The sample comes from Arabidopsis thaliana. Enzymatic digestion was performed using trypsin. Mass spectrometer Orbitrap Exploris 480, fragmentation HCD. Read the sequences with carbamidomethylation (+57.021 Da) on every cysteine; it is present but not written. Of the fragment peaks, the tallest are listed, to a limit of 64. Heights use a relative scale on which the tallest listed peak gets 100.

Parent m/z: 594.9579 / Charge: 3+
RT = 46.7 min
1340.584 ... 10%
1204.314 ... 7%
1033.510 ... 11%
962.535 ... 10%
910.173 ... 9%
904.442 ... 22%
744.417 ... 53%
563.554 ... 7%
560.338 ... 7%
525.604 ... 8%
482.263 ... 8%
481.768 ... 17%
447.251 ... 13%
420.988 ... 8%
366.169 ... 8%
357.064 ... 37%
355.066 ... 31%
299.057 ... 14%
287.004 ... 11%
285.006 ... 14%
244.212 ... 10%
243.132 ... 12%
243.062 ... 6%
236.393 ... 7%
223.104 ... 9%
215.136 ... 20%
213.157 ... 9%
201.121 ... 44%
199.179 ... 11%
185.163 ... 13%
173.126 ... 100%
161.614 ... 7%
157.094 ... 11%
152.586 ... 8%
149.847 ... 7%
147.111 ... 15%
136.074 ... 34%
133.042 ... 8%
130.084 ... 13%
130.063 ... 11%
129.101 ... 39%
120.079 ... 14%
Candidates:
#1 SLLEGSYECPSLGKDK 0.90
Precursor mass error: +0.7 ppm
Intensity explained: 56%
Precursor neutral mass: 1781.852 Da
Order taken from the database: S1-L2, L3-E4, G5-E8, P10-S11, G13-D15
Annotated peaks:
| m/z | ion |
|---|---|
| 129.101 | y1-H2O+ |
| 130.084 | y1-NH3+ |
| 133.042 | immonium C(cam) |
| 136.074 | immonium Y |
| 147.111 | y1+ |
| 173.126 | a2+ |
| 201.121 | b2+ |
| 215.136 | internal LE-CO |
| 243.132 | internal LE |
| 447.251 | y4+ |
| 482.263 | b5-H2O+ |
| 560.338 | y5+ |
| 744.417 | y7+ |
| 904.442 | y8+ |
| 1340.584 | y12+ |